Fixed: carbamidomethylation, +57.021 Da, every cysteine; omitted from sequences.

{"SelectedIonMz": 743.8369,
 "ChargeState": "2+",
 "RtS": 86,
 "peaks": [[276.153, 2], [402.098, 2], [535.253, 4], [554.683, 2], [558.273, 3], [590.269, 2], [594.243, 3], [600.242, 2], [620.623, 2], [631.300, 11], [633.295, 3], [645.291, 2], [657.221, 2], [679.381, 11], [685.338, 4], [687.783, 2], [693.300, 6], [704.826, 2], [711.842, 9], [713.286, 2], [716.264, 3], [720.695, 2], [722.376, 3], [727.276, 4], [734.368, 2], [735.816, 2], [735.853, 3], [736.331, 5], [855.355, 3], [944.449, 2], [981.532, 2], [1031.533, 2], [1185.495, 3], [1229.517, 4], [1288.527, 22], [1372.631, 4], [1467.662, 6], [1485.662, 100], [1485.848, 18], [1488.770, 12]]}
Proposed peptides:
* VVTEECHPMQEK, probability 0.90
PTMs: only the fixed ones | Formula: C61H99N17O22S2 | Precursor error: +0.0 ppm | Share of listed intensity explained: 14% | Neutral mass: 1485.659 Da | Residues the ladder does not order: C6-H7, M9-Q10, E11-K12
Peak labels:
- 1288.527: y10+
- 535.253: y4+
- 855.355: b7+
- 558.273: b5+
- 594.243: y9++
- 276.153: y2+

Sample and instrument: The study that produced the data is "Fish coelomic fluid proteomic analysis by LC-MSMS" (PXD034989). For digestion, trypsin was used. Acquisition instrument: timsTOF Pro.